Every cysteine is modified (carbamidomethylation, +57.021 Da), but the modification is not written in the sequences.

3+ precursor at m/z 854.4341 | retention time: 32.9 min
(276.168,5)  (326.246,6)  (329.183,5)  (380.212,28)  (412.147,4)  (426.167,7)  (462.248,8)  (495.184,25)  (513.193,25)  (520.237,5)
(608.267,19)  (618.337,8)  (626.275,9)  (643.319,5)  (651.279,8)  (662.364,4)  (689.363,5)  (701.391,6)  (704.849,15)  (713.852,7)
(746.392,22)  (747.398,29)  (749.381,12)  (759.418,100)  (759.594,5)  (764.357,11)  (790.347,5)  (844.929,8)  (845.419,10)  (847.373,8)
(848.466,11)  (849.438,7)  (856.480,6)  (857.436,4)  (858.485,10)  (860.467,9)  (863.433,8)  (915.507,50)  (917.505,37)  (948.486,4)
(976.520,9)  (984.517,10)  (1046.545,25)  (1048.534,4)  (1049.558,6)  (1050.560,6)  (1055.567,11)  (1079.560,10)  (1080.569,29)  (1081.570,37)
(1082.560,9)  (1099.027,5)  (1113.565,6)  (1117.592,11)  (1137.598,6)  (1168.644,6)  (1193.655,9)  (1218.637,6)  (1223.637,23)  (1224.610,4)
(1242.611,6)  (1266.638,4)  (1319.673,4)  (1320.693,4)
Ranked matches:
1) LVLTDSGGLQEETTAMGVPCLTLR - very high
Modified residues: only the fixed ones | Chemical formula: C108H185N29O38S2 | Matched intensity: 34% | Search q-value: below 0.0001 | Source protein: UDP-N-acetylglucosamine 2-epimerase (MXAN_1101, Q1DDB2) | Location: 280-303 | Organism: Myxococcus xanthus | Order not fixed by the main ion series: V2-L3, T4-L9, C20-R24
Explained peaks:
759.42: y6
915.51: y8
380.21: y6++
1046.55: y9
1117.59: y10
858.49: y7
984.52: b10
856.48: b9
1218.64: y11
326.25: b3
1242.61: b12
1113.57: b11
1319.67: y12
1224.61: y23++
662.36: y5

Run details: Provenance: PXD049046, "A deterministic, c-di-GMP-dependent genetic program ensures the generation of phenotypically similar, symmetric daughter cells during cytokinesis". Sample source (organism): Myxococcus xanthus. The sample: material: cells; treatment: biotin 100 µM and cephalexin 35 µg/ml; time: 4 h; medium: 1% CTT liquid medium; extract: streptavidin enrichment of biotinylated proteins, on-bead tryptic digest. Peptides were generated by digestion with trypsin. Spectra were recorded on Orbitrap Exploris 480 using HCD fragmentation.